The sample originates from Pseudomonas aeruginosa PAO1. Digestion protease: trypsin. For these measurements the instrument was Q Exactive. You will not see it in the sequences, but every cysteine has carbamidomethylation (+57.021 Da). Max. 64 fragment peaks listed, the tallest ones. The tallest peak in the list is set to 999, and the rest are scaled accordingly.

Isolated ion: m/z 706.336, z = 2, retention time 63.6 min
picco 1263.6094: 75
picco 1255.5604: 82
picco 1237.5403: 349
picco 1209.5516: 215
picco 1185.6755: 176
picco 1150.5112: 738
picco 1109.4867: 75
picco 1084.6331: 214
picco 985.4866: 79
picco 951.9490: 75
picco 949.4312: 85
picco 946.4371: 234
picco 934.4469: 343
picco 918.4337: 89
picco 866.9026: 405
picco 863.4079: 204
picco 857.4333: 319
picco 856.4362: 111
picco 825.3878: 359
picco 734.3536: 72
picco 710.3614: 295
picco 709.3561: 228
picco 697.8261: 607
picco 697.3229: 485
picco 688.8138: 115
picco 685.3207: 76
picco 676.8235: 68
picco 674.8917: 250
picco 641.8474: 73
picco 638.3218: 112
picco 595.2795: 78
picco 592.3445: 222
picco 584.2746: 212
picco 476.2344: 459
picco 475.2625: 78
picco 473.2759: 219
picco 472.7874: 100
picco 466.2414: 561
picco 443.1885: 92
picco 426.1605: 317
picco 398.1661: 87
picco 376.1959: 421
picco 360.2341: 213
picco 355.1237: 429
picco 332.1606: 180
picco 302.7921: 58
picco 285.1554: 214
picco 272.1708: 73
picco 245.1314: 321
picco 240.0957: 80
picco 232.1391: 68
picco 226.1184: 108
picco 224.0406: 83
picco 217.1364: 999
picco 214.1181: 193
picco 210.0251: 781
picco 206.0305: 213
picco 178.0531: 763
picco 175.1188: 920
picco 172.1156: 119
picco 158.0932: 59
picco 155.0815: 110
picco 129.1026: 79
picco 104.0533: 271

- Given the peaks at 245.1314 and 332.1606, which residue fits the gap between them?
  The spacing comes out at 87.0292. That corresponds to serine (S), residue mass 87.0320.

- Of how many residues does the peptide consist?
  A total of 12 residues.

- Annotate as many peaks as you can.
  175.1188 y1 +R; 466.2414 y4 +YGA; 595.2795 y5 +E; 376.1959 y6++ +R; 476.2344 y8++ +AE; 584.2746 y10++ +SE; 245.1314 b2 +ML; 332.1606 b3 +S; 946.4371 b8; 1109.4867 b9 +Y; 1237.5403 b11 +GA; 158.0932 y1-NH3; 734.3536 y6-NH3; 863.4079 y7-NH3; 934.4469 y8-NH3; 1150.5112 y10-NH3; 1263.6094 y11-NH3; 443.1885 b4-H2O; 217.1364 a2; 918.4337 a8; 1209.5516 a11; 697.3229 parent-H2O++; 697.8261 parent-NH3++; 104.0533 imm M

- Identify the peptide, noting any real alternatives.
  MLSEAEREYGAR
P(correct): 99%